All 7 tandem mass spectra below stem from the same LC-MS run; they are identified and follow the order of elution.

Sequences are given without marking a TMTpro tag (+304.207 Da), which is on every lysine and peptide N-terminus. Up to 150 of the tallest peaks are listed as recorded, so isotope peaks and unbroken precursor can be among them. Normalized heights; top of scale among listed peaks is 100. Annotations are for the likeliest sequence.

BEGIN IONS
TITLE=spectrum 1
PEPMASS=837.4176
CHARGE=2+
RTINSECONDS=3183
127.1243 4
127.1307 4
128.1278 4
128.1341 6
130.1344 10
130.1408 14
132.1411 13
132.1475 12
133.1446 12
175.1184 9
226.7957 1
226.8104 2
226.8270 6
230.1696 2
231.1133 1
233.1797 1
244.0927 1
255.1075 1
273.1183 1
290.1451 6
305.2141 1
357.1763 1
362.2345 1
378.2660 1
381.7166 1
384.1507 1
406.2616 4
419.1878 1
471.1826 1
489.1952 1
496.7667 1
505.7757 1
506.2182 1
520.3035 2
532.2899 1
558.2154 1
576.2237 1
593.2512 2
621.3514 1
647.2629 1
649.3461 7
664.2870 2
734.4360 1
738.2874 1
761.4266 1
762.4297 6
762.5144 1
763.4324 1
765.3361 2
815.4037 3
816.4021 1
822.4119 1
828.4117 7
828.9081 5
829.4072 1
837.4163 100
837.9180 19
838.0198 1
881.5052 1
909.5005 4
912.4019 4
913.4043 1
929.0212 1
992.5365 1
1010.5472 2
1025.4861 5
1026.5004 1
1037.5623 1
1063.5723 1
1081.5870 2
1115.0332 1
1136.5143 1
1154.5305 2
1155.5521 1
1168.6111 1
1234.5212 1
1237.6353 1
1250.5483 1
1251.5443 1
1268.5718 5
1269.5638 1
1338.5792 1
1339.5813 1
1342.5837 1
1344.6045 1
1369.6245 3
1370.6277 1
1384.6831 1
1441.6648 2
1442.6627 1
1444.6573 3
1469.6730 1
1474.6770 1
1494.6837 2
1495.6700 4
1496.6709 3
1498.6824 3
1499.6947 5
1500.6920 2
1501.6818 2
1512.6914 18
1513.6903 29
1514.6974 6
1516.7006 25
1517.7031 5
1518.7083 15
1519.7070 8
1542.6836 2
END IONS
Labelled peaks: 127.1243 [reporter] | 127.1307 [reporter] | 128.1278 [reporter] | 128.1341 [reporter] | 130.1344 [reporter] | 130.1408 [reporter] | 132.1411 [reporter] | 132.1475 [reporter] | 133.1446 [reporter] | 175.1184 [y1] | 273.1183 [y2-17] | 290.1451 [y2] | 305.2141 [cleaved tag] | 357.1763 [NEI internal] | 378.2660 [a1] | 406.2616 [b1] | 419.1878 [y3] | 489.1952 [y4-17] | 506.2182 [y4] | 520.3035 [b2] | 576.2237 [y5-17] | 593.2512 [y5] | 621.3514 [a3] | 647.2629 [y6-17] | 649.3461 [b3] | 664.2870 [y6] | 734.4360 [a4] | 762.4297 [b4] | 763.4324 [b4 13C] | 765.3361 [y7] | 828.4117 [parent-18^2+] | 828.9081 [parent-18^2+ 13C] | 829.4072 [parent-18^2+ 13C2] | 837.4163 [parent^2+] | 837.9180 [parent^2+ 13C] | 881.5052 [a5] | 909.5005 [b5] | 912.4019 [y8] | 913.4043 [y8 13C] | 992.5365 [b6-18] | 1010.5472 [b6] | 1025.4861 [y9] | 1063.5723 [b7-18] | 1081.5870 [b7] | 1136.5143 [y10-18] | 1154.5305 [y10] | 1168.6111 [b8] | 1237.6353 [b9-18] | 1268.5718 [y11] | 1384.6831 [b10]
Proposed sequence: TNEIFTASSEDR (confidence 0.99)
Share of listed intensity explained: 63%
Protein: Uncharacterized protein (Bd2162, Q6ML58)
Neutral mass: 1672.821 Da

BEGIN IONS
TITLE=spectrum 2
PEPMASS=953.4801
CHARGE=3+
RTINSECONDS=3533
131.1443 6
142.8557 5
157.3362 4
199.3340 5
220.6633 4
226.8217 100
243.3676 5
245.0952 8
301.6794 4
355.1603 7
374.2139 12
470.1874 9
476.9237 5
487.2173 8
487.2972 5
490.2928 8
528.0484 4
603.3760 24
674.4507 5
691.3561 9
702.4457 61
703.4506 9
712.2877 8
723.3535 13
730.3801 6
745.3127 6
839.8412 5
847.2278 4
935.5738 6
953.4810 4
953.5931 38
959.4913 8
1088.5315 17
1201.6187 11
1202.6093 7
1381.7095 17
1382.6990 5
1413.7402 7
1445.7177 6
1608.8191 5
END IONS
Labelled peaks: 131.1443 [reporter] | 245.0952 [PM[+15.9949] internal] | 355.1603 [PAGE internal] | 374.2139 [y3] | 470.1874 [PAGED internal] | 487.2972 [y4] | 490.2928 [b2] | 603.3760 [b3] | 674.4507 [a4] | 691.3561 [y12-64^2+] | 702.4457 [b4] | 703.4506 [b4 13C] | 723.3535 [y12^2+] | 730.3801 [y6] | 953.4810 [parent^3+] | 959.4913 [y8] | 1088.5315 [y9] | 1201.6187 [y10] | 1381.7095 [y12-64] | 1413.7402 [b11] | 1445.7177 [y12]
Proposed sequence: ANLVPAGEDQNPM[+15.9949]IEQTNEIAQR (confidence 0.90)
Share of listed intensity explained: 53%
Protein: Tryptophan--tRNA ligase (trpS, Q6MQG1)
Neutral mass: 2857.418 Da

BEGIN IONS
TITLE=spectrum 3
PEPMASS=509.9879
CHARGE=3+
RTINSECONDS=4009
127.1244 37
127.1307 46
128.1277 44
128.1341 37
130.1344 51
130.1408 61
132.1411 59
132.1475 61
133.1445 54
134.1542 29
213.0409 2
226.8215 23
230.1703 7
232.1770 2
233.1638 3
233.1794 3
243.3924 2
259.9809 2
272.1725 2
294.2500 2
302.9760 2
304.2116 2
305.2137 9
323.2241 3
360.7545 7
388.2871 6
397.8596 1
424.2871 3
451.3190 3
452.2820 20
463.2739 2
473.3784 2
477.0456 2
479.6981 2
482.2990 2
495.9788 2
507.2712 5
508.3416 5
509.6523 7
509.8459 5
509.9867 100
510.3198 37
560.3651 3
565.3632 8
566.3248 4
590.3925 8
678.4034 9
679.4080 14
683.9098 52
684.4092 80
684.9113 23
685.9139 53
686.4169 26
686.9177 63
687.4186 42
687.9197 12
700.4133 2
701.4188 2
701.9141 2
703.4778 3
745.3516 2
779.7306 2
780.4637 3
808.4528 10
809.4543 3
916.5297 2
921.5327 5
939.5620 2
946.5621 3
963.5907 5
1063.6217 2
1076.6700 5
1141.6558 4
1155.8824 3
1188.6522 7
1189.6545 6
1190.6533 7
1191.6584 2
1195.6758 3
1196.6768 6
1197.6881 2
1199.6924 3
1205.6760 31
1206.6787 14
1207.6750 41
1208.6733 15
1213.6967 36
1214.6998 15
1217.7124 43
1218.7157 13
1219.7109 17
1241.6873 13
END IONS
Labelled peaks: 127.1244 [reporter] | 127.1307 [reporter] | 128.1277 [reporter] | 128.1341 [reporter] | 130.1344 [reporter] | 130.1408 [reporter] | 132.1411 [reporter] | 132.1475 [reporter] | 133.1445 [reporter] | 134.1542 [reporter] | 304.2116 [y2^2+] | 305.2137 [cleaved tag] | 360.7545 [y3^2+] | 424.2871 [a1] | 452.2820 [b1] | 482.2990 [y5^2+] | 509.9867 [parent^3+] | 510.3198 [parent^3+ 13C] | 565.3632 [b2] | 590.3925 [y2-17] | 679.4080 [b3] | 703.4778 [y3-17] | 808.4528 [b4] | 809.4543 [b4 13C] | 921.5327 [b5] | 946.5621 [y5-17] | 963.5907 [y5] | 1076.6700 [y6]
Proposed sequence: FLNELKR (confidence 0.85); FINELKR (confidence 0.05)
Share of listed intensity explained: 49%
Protein: Putative sec-independent protein translocase protein (tatB, Q6MGQ8)
Neutral mass: 1526.942 Da

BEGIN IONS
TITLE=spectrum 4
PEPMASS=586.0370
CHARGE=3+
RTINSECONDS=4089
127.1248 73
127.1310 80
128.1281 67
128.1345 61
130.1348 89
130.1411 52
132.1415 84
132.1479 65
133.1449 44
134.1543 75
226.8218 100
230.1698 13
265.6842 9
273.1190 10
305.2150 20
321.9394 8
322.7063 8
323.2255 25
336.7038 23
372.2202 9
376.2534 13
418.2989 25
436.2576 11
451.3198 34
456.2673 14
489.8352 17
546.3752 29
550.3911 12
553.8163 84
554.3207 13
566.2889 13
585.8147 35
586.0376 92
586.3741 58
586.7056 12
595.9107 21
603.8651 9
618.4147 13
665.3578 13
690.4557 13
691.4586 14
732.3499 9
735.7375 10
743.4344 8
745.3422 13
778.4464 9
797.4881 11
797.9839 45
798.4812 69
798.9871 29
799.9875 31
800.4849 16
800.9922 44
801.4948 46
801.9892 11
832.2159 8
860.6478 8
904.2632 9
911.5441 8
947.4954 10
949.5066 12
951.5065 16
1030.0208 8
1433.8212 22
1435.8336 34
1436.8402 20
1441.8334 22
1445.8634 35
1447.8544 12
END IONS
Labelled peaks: 127.1248 [reporter] | 127.1310 [reporter] | 128.1281 [reporter] | 128.1345 [reporter] | 130.1348 [reporter] | 130.1411 [reporter] | 132.1415 [reporter] | 132.1479 [reporter] | 133.1449 [reporter] | 134.1543 [reporter] | 273.1190 [y2-17] | 305.2150 [cleaved tag] | 418.2989 [b1] | 489.8352 [b3^2+] | 546.3752 [b4^2+] | 566.2889 [y4] | 586.0376 [parent^3+] | 586.3741 [parent^3+ 13C] | 586.7056 [parent^3+ 13C2] | 595.9107 [b5^2+] | 665.3578 [y5] | 778.4464 [y6]
Proposed sequence: IKQIVLYDR (confidence 0.90)
Share of listed intensity explained: 49%
Protein: KAP NTPase domain-containing protein (Bd0194, Q6MR98)
Neutral mass: 1755.089 Da

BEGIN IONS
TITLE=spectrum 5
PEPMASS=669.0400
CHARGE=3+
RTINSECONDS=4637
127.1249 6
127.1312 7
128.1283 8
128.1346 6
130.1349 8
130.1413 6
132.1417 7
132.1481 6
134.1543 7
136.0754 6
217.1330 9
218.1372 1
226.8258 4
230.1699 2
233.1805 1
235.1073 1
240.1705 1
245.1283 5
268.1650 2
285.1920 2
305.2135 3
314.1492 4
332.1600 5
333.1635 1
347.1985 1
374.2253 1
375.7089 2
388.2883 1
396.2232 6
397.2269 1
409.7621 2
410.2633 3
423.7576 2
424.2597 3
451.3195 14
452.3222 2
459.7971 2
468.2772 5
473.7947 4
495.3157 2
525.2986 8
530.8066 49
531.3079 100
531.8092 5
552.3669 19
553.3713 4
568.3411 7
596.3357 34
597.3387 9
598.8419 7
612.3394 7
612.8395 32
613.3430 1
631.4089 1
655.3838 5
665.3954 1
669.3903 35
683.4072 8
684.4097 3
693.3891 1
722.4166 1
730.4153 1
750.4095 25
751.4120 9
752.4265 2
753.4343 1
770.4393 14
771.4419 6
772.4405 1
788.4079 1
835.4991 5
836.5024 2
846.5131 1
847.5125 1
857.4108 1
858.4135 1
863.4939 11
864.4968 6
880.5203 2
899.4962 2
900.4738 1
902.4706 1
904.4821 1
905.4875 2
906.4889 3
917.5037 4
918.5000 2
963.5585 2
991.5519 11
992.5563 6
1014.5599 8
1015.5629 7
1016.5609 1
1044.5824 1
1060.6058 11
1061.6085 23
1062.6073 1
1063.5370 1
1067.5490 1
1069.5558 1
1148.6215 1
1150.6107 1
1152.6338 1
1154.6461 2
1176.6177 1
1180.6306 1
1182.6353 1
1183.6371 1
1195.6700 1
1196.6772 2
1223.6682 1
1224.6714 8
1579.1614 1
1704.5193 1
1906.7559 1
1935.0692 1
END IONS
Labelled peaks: 127.1249 [reporter] | 127.1312 [reporter] | 128.1283 [reporter] | 128.1346 [reporter] | 130.1349 [reporter] | 130.1413 [reporter] | 132.1417 [reporter] | 132.1481 [reporter] | 134.1543 [reporter] | 136.0754 [immonium Y] | 268.1650 [PGL internal] | 305.2135 [cleaved tag] | 314.1492 [PFS-18 internal] | 332.1600 [PFS internal] | 333.1635 [PFS internal 13C] | 396.2232 [PGLQ internal] | 397.2269 [PGLQ internal 13C] | 451.3195 [y1] | 452.3222 [y1 13C] | 468.2772 [b1] | 525.2986 [b2] | 552.3669 [y2] | 553.3713 [y2 13C] | 568.3411 [a3] | 596.3357 [b3] | 597.3387 [b3 13C] | 665.3954 [y3-18] | 683.4072 [y3] | 684.4097 [y3 13C] | 693.3891 [b4] | 722.4166 [a5] | 750.4095 [b5] | 751.4120 [b5 13C] | 752.4265 [y4-18] | 753.4343 [y4-18 13C] | 770.4393 [y4] | 771.4419 [y4 13C] | 772.4405 [y4 13C2] | 835.4991 [a6] | 836.5024 [a6 13C] | 863.4939 [b6] | 864.4968 [b6 13C] | 899.4962 [y5-18] | 900.4738 [y5-17] | 917.5037 [y5] | 918.5000 [y5 13C] | 963.5585 [a7] | 991.5519 [b7] | 992.5563 [b7 13C] | 1014.5599 [y6] | 1015.5629 [y6 13C] | 1016.5609 [y6 13C2]
Proposed sequence: YGAPGLQPFSMTK (confidence 0.99)
Share of listed intensity explained: 47%
Protein: Copper-containing nitrite reductase (Bd2608, Q6MK08)
Neutral mass: 2004.098 Da

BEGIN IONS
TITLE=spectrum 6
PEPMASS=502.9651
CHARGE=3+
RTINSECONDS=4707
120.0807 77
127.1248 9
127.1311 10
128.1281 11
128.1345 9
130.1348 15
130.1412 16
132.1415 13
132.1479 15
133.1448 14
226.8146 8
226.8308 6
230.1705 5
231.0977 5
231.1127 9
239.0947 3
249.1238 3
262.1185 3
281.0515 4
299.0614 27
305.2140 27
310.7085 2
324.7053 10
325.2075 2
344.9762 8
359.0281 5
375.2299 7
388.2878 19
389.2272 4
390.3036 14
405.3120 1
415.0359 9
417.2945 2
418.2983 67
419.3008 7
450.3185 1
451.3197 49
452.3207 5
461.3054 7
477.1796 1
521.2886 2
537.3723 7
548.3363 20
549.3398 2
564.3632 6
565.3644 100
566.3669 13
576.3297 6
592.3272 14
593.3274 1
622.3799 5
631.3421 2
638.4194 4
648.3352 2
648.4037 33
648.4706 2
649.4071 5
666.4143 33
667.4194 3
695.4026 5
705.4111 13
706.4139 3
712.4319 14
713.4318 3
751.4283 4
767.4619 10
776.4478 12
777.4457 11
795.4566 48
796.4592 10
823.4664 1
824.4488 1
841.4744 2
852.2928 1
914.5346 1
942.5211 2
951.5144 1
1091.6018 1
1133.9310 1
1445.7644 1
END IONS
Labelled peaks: 120.0807 [immonium F] | 127.1248 [reporter] | 127.1311 [reporter] | 128.1281 [reporter] | 128.1345 [reporter] | 130.1348 [reporter] | 130.1412 [reporter] | 132.1415 [reporter] | 132.1479 [reporter] | 133.1448 [reporter] | 231.0977 [TE internal] | 231.1127 [FT-18 internal] | 249.1238 [FT internal] | 262.1185 [FN internal] | 305.2140 [cleaved tag] | 390.3036 [a1] | 418.2983 [b1] | 419.3008 [b1 13C] | 451.3197 [y1] | 452.3207 [y1 13C] | 537.3723 [a2] | 548.3363 [y2-17] | 549.3398 [y2-17 13C] | 565.3644 [b2] | 566.3669 [b2 13C] | 638.4194 [a3] | 648.4037 [b3-18] | 649.4071 [b3-18 13C] | 666.4143 [b3] | 667.4194 [b3 13C] | 695.4026 [y3-17] | 712.4319 [y3] | 713.4318 [y3 13C] | 767.4619 [a4] | 795.4566 [b4] | 796.4592 [b4 13C] | 823.4664 [y4-18] | 824.4488 [y4-17] | 841.4744 [y4] | 914.5346 [a5] | 942.5211 [b5]
Proposed sequence: LFTEFNK (confidence 0.99)
Share of listed intensity explained: 76%
Protein: YdiY protein (ydiY, Q6MRC5)
Neutral mass: 1505.873 Da

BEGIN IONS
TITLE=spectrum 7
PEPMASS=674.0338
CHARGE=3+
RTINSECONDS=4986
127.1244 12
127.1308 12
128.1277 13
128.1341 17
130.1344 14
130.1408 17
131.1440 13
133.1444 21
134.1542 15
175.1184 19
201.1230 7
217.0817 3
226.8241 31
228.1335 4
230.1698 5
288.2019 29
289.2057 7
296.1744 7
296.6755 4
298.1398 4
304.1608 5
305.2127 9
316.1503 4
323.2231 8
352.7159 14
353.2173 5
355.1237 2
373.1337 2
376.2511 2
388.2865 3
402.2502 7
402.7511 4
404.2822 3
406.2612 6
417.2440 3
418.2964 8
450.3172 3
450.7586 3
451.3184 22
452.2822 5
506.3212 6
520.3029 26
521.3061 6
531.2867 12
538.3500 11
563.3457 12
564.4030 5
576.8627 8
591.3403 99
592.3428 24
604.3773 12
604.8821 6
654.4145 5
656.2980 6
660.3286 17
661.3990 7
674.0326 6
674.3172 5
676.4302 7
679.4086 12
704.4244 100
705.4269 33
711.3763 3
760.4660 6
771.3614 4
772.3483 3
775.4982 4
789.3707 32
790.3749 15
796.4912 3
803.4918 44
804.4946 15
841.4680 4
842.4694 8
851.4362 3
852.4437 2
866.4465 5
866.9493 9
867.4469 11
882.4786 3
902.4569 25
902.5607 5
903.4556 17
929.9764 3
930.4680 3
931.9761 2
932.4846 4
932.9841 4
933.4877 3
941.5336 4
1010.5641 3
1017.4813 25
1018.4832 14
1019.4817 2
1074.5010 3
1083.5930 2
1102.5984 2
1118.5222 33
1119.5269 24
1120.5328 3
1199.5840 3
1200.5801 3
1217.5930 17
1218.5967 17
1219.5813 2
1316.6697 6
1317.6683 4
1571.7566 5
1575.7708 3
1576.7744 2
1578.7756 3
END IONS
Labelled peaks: 127.1244 [reporter] | 127.1308 [reporter] | 128.1277 [reporter] | 128.1341 [reporter] | 130.1344 [reporter] | 130.1408 [reporter] | 131.1440 [reporter] | 133.1444 [reporter] | 134.1542 [reporter] | 175.1184 [y1] | 201.1230 [VT internal] | 217.0817 [TD internal] | 228.1335 [NL internal] | 298.1398 [VTD-18 internal] | 304.1608 [y2] | 305.2127 [cleaved tag] | 316.1503 [VTD internal] | 355.1237 [EEN-18 internal] | 373.1337 [EEN internal] | 406.2612 [b1] | 417.2440 [y3] | 520.3029 [b2] | 521.3061 [b2 13C] | 531.2867 [y4] | 563.3457 [a3] | 591.3403 [b3] | 592.3428 [b3 13C] | 660.3286 [y5] | 674.0326 [parent^3+] | 676.4302 [a4] | 704.4244 [b4] | 705.4269 [b4 13C] | 771.3614 [y6-18] | 772.3483 [y6-17] | 775.4982 [a5] | 789.3707 [y6] | 790.3749 [y6 13C] | 803.4918 [b5] | 804.4946 [b5 13C] | 902.4569 [y7] | 902.5607 [b6] | 903.4556 [y7 13C] | 1017.4813 [y8] | 1018.4832 [y8 13C] | 1019.4817 [y8 13C2] | 1118.5222 [y9] | 1119.5269 [y9 13C] | 1120.5328 [y9 13C2] | 1199.5840 [y10-18] | 1200.5801 [y10-17] | 1217.5930 [y10] | 1218.5967 [y10 13C] | 1316.6697 [y11] | 1317.6683 [y11 13C]
Proposed sequence: TNALVVTDIEENLER (confidence 0.99)
Share of listed intensity explained: 71%
Protein: Fimbrial assembly protein (pilQ, Q6MPI6)
Neutral mass: 2019.080 Da

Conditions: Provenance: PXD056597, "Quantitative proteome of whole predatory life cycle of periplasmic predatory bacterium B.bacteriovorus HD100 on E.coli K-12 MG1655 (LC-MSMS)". The specimen is from Bdellovibrio bacteriovorus HD100. Experimental condition: strain: HD100 and K-12 MG1655; material: cell pellet; genotype: wild type; medium: Ca/HEPES buffer. The digest was prepared with trypsin. These spectra were measured on Orbitrap Fusion Lumos.